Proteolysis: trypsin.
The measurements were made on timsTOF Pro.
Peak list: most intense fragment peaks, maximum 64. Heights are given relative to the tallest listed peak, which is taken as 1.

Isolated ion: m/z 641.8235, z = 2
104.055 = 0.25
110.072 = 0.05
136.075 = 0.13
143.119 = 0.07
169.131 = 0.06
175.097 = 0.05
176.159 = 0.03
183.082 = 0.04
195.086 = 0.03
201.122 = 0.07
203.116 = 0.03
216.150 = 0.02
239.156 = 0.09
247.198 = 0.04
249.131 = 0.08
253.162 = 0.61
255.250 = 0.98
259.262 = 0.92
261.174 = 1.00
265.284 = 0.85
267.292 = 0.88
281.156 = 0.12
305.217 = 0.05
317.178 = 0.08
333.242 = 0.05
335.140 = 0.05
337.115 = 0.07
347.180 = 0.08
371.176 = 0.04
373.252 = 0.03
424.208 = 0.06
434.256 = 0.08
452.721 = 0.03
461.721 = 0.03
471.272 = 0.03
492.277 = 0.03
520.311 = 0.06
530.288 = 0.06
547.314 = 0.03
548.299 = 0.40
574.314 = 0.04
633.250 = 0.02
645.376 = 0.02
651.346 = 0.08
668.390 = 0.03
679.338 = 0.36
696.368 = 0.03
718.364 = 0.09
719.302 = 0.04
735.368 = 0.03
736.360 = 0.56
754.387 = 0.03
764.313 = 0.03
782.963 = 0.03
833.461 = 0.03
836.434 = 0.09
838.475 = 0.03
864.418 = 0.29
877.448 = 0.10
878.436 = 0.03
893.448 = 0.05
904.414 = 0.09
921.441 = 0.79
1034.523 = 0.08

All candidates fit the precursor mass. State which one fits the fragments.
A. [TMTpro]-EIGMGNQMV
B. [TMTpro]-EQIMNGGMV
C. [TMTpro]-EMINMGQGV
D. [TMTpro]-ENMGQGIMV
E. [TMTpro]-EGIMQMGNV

Answer: D, [TMTpro]-ENMGQGIMV.

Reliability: 0.99
Fragment ions:
- b1, 434.256
- b2, 548.299
- b3, 679.338
- b4, 736.360
- b5, 864.418
- b6, 921.441
- b7, 1034.523
- b2-H2O, 530.288
- b6-NH3, 904.414
- a3, 651.346
- a6, 893.448